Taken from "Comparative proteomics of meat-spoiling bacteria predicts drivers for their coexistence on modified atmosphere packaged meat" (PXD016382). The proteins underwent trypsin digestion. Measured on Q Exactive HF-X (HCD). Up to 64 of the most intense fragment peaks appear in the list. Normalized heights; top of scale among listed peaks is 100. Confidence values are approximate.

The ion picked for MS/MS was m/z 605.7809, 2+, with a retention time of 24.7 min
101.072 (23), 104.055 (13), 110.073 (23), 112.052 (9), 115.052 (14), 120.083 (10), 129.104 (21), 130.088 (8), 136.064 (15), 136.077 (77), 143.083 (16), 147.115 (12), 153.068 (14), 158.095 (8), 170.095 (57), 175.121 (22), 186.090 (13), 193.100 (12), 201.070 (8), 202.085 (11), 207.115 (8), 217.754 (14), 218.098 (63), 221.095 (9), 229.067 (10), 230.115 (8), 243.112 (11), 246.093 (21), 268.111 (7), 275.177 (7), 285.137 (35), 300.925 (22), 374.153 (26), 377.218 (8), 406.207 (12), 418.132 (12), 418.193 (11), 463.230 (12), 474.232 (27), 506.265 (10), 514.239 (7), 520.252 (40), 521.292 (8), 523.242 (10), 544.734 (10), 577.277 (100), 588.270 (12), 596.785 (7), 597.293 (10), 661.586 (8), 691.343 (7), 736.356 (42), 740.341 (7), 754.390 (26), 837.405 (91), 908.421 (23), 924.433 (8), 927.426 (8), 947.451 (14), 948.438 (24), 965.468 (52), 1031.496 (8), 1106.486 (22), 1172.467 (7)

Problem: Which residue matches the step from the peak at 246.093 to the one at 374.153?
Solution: Gap of 128.060 observed, consistent with residue mass 128.059 for glutamine (Q).

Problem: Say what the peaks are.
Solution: imm(Q) at 101.07, imm(M) at 104.06, y1-NH3 at 158.10, y1 at 175.12, a2 at 218.10, b2-NH3 at 229.07, b2 at 246.09, b3 at 374.15, y3 at 377.22, y8-H2O++ at 474.23, y4 at 506.27, y6 at 736.36, y7 at 837.41, y8-H2O at 947.45, y8-NH3 at 948.44, y8 at 965.47

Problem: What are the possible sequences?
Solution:
#1 NMQTETETTR | 99%

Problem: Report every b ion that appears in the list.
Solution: b2 and b3.